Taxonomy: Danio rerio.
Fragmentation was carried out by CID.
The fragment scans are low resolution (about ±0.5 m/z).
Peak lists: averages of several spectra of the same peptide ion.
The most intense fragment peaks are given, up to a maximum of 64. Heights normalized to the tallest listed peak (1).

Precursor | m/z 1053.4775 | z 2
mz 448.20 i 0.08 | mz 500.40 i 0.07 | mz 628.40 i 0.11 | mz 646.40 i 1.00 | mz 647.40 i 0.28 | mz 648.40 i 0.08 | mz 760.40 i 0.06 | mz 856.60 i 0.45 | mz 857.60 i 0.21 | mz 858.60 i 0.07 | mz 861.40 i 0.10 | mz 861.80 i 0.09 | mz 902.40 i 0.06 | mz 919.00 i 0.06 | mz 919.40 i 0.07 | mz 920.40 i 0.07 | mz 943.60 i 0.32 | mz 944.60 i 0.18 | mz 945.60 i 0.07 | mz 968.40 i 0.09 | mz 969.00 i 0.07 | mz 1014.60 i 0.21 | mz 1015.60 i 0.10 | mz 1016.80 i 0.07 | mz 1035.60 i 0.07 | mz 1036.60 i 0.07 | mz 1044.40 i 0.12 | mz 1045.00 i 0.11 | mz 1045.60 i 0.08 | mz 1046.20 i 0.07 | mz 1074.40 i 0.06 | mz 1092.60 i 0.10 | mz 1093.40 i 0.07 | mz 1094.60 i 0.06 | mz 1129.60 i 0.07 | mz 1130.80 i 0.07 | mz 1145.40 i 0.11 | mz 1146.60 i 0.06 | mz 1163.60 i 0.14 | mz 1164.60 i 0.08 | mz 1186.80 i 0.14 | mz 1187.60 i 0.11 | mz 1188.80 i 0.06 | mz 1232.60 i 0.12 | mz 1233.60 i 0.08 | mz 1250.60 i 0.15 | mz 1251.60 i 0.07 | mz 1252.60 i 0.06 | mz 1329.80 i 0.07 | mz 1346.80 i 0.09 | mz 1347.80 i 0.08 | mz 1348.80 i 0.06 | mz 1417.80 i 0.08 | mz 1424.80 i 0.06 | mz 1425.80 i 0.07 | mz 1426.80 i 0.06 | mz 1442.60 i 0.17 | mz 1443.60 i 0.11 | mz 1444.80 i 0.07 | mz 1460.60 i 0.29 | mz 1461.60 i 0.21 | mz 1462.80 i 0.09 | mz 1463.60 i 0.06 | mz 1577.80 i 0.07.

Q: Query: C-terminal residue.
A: Lysine, written K.

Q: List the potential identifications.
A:
1) AVVDGSC(+57.02)AC(+57.02)GDASPIPTSVDK (prob. 99%)

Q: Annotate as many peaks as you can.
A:
646.40  y6
856.60  y8
943.60  y9
1460.60  b15
647.40  y6 iso1
1014.60  y10
857.60  y8 iso1
1461.60  b15 iso1
944.60  y9 iso1
1442.60  b15-H2O
1250.60  b13
1186.80  y12
1163.60  b12
1232.60  b13-H2O
1044.40  precursor-H2O^2+
1443.60  b15-H2O iso1
1145.40  b12-H2O
628.40  y6-H2O
1092.60  b11
1015.60  y10 iso1
861.40  y17^2+
1346.80  y13
968.40  y19^2+
1347.80  y13 iso1
1233.60  b13-H2O iso1
1164.60  b12 iso1
448.20  y4
1417.80  y14
1251.60  b13 iso1
1129.60  y11
1093.40  b11 iso1
1577.80  y15
919.00  y18^2+
902.40  b9-H2O
1074.40  b11-H2O
1146.60  b12-H2O iso1
760.40  b8

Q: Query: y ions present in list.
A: y4, y6, y8, y9, y10, y11, y12, y13, y14, y15, y17, y18 and y19.

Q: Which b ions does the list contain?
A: b8, b11, b12, b13 and b15.

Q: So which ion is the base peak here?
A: Peak at m/z 646.40, assigned y6: the last 6 residues (PTSVDK), charge 1+.